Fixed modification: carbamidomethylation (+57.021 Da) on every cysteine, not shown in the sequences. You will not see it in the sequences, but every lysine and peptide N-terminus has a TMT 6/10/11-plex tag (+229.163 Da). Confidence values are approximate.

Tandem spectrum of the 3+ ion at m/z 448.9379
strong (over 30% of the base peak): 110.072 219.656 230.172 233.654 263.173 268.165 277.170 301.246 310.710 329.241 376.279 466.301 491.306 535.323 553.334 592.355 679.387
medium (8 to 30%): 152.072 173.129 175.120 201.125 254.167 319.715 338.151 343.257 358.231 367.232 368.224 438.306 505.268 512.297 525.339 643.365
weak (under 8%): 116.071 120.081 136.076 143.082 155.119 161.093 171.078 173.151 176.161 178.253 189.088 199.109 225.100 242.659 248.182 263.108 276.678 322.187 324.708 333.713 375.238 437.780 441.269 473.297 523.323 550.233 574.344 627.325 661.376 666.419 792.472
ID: VHSLSTDK - 0.99
Modified residues: only the fixed ones | Calculated monoisotopic mass: 1343.7815 Da | Matched intensity: 75% | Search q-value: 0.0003 | Observed mass: 1343.792 Da | Order taken from the database: none
Identified fragments: 110.072 = Imm-H; 161.093 = internal ST-CO; 171.078 = internal ST-H2O; 173.129 = internal SL-CO; 189.088 = internal ST; 201.125 = internal SL; 225.100 = internal HS; 230.172 = intact tag; 233.654 = b2(2+); 268.165 = b3-H2O(2+); 277.170 = b3(2+); 301.246 = a1; 324.708 = b4-H2O(2+); 329.241 = b1; 333.713 = b4(2+); 368.224 = b5-H2O(2+); 376.279 = y1; 438.306 = a2; 466.301 = b2; 473.297 = y2-H2O; 491.306 = y2; 525.339 = a3; 535.323 = b3-H2O; 553.334 = b3; 574.344 = y3-H2O; 592.355 = y3; 661.376 = y4-H2O; 666.419 = b4; 679.387 = y4; 792.472 = y5

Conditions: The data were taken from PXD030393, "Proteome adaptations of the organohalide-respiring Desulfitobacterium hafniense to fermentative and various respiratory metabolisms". Sample species: Desulfitobacterium hafniense DCB-2. The sample: strain: DCB-2; material: cells; extract: OFF-Gel peptide fraction; fraction: 09. The digestion used trypsin. Instrument = Orbitrap Fusion Lumos; fragmentation = HCD.